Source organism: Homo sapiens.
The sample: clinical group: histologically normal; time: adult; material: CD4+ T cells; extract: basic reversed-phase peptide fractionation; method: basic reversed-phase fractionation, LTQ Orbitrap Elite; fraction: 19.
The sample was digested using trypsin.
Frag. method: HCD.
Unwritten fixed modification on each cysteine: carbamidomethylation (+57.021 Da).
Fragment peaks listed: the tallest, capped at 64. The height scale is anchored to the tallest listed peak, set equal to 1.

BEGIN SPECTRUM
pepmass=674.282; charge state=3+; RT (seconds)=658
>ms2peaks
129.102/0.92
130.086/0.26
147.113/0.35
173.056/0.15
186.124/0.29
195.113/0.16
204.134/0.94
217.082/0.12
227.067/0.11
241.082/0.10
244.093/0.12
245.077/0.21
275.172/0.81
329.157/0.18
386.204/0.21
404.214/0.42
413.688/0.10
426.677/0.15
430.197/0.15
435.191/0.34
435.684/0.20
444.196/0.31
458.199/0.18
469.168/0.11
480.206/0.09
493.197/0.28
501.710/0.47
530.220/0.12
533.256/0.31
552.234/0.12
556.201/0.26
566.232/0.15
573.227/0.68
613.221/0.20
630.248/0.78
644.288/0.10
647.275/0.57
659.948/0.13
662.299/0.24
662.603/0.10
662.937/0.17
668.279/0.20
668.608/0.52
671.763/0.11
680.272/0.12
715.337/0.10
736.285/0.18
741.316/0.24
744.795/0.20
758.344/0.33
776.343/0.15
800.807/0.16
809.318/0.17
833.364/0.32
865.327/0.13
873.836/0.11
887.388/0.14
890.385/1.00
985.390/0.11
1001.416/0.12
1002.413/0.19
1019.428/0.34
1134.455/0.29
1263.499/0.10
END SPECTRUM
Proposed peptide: (+43.01)-EREDGKEDEGGNEEEAGK (secure, 99%)
Formula: C77H121N25O39 | Calculated monoisotopic mass: 2019.8253 Da | Explained intensity: 87% | Bond coverage: 17 of 17 | Source protein: High mobility group nucleosome-binding domain-containing protein 5 (HMGN5, P82970) | Location: 234-251 | Measured neutral mass: 2019.824 Da | Stretches of unproven order: none
Peak labels: y1 at 147.113, y2 at 204.134, y3 at 275.172, y4 at 404.214, y5 at 533.256, y6 at 662.299, y7 at 776.343, y8 at 833.364, y9 at 890.385, y10 at 1019.428, y11 at 1134.455, y12 at 1263.499, b1 at 173.056, b2 at 329.157, b3 at 458.199, b4 at 573.227, b5 at 630.248, b6 at 758.344, b7 at 887.388, b7++ at 444.196, b8 at 1002.413, b8++ at 501.710, b9++ at 566.232, b12++ at 680.272, b13++ at 744.795, b14++ at 809.318, b15++ at 873.836, y1-H2O at 129.102, y1-NH3 at 130.086, y2-H2O at 186.124, y4-H2O at 386.204, y6-H2O at 644.288, y10-H2O at 1001.416, b4-NH3 at 556.201, b5-NH3 at 613.221, b6-NH3 at 741.316, b7-H2O++ at 435.191, b7-NH3++ at 435.684, b8-NH3 at 985.390, b8-NH3++ at 493.197, b12-NH3++ at 671.763, b13-NH3++ at 736.285, b14-NH3++ at 800.807, b15-NH3++ at 865.327, precursor-H2O+++ at 668.279, precursor-NH3+++ at 668.608, ED-CO internal at 217.082, ED-H2O internal at 227.067, NE internal at 244.093, ED internal at 245.077